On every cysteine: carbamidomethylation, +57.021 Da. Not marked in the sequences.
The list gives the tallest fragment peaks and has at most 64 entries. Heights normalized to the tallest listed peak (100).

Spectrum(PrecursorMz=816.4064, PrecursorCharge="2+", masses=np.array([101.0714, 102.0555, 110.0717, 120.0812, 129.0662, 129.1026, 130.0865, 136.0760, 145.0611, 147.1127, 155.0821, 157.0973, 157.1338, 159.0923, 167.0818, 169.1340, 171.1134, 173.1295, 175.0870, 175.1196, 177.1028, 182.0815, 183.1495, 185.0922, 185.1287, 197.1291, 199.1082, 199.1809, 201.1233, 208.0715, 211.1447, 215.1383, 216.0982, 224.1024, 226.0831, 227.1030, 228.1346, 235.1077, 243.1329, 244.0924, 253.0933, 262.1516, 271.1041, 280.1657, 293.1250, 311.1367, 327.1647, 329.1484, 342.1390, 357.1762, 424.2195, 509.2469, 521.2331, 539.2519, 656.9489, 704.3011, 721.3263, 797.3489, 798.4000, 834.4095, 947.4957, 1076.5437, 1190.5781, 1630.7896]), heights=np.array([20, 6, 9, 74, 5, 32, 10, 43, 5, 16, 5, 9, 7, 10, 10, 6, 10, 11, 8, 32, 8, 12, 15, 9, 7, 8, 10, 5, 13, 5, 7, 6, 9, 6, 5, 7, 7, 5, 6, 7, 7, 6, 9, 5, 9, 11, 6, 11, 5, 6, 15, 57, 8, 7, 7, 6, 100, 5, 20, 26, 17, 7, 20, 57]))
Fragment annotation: 175.1196 -> y1 +R, 509.2469 -> y4 +GYN, 721.3263 -> y6 +PD, 834.4095 -> y7 +I, 947.4957 -> y8 +L, 1076.5437 -> y9 +E, 1190.5781 -> y10 +N, 145.0611 -> b2 +SG, 329.1484 -> b4 +PS, 798.4000 -> b8, 704.3011 -> y6-NH3, 224.1024 -> b3-H2O, 311.1367 -> b4-H2O, 424.2195 -> b5-H2O, 539.2519 -> b6-NH3, 155.0821 -> GP internal, 157.0973 -> PS-CO internal, 167.0818 -> PS-H2O internal, 173.1295 -> SL-CO internal, 183.1495 -> IP-CO internal, 185.0922 -> PS internal, 201.1233 -> SL internal, 211.1447 -> IP internal, 215.1383 -> EL-CO internal, 216.0982 -> NE-CO internal, 226.0831 -> NE-H2O internal, 228.1346 -> LN internal, 243.1329 -> EL internal, 244.0924 -> NE internal, 357.1762 -> LNE internal, 102.0555 -> imm. E, 136.0760 -> imm. Y
Proposed peptides:
* SGPSLNELIPDGYNR: near certain
Modifications: none
Molecular formula: C70H110N20O25
Explained intensity: 56%
Backbone bonds with an ion: 9 of 14
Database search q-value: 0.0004
From protein: Protein ELYS (AHCTF1, Q8WYP5)
Location: 506-520
Order not fixed by the main ion series: S1-G2, P3-S4, P10-D11, G12-N14

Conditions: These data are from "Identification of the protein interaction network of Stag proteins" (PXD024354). Sample from Homo sapiens. Recorded for this sample: strain: HCT116 RAD21-mAID-mClover OsTIR1; material: chromatin-bound protein immunoprecipitate. Protease used: trypsin. Data were collected on Q Exactive. Fragment m/z values are singly charged equivalents where a charge could be assigned, and as recorded otherwise.